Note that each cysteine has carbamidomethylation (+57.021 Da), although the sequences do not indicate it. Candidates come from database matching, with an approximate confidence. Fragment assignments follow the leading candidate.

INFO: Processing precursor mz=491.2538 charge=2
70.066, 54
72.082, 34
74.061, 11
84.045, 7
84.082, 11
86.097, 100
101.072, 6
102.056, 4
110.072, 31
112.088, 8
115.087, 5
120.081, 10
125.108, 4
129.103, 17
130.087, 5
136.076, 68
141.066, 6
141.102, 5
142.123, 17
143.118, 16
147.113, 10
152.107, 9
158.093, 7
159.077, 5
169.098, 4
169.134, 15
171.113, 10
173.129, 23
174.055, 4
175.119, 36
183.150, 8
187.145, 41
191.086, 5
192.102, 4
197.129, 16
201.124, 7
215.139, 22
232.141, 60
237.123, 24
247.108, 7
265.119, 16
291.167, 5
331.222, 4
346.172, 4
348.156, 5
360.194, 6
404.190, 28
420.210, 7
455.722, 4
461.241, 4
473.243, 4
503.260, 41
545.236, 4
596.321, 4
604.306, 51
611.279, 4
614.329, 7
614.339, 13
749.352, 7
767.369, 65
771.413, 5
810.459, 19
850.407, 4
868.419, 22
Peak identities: y1+ at 175.12; y2+ at 232.14; y4+ at 404.19; y5+ at 503.26; y6+ at 604.31; y7+ at 767.37; y8+ at 868.42; b2+ at 215.14; y1-NH3+ at 158.09; y7-H2O+ at 749.35; y8-H2O+ at 850.41; b2-H2O+ at 197.13; b3-H2O+ at 360.19; b4-H2O+ at 461.24; a2+ at 187.15; int(TV-CO) at 173.13; int(TV) at 201.12; int(TY-CO) at 237.12; int(TY-H2O) at 247.11; int(TY) at 265.12; immonium V at 72.08; immonium T at 74.06; immonium L/I at 86.10; immonium R-NH3 at 112.09; immonium Y at 136.08
Likeliest peptide: LTYTVGDGR, confident
Modifications: none
Chemical formula: C42H68N12O15
Error: +0.3 ppm
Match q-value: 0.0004
Taxon: Streptomyces rimosus
Observed mass: 980.493 Da

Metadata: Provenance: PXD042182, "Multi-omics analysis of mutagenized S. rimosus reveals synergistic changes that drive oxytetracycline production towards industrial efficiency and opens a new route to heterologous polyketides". The sample was prepared from Streptomyces rimosus subsp. rimosus. The sample: material: cells. Proteolytic enzyme: trypsin. Instrument used: Q Exactive HF. The peak lists were processed by MaxQuant, which moves fragments of known charge to their 1+ m/z.